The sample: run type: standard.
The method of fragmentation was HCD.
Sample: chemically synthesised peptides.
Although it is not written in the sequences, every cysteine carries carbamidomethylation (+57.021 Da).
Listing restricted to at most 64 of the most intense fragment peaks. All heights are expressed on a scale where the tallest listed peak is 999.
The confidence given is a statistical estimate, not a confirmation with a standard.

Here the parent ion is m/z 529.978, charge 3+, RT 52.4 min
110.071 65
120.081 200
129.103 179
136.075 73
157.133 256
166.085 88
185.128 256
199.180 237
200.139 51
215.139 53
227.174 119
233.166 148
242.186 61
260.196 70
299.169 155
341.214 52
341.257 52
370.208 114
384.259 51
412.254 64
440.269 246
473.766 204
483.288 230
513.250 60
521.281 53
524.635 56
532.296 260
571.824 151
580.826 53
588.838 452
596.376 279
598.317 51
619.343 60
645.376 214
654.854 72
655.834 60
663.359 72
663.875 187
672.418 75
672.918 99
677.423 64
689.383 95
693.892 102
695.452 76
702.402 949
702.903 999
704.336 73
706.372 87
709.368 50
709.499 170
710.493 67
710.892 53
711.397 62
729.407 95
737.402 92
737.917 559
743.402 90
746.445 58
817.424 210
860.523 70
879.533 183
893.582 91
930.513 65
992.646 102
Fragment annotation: 619.34: y5+ | 706.37: y6+ | 532.30: y9++ | 588.84: y10++ | 645.38: y11++ | 702.40: y12++ | 737.92: y13++ | 185.13: b2+ | 299.17: b3+ | 412.25: b4+ | 693.89: y12-NH3++ | 729.41: y13-NH3++ | 157.13: a2+ | 384.26: a4+ | 110.07: Imm-H | 702.90: y12++ M+1
Assignment: LANLLMLLSHVRHA, 99%
Modifications: none; Elemental formula: C71H122N22O17S; Theoretical neutral mass: 1586.9079 Da; Observed mass: 1586.912 Da; Stretches of unproven order: M6-L8, H10-A14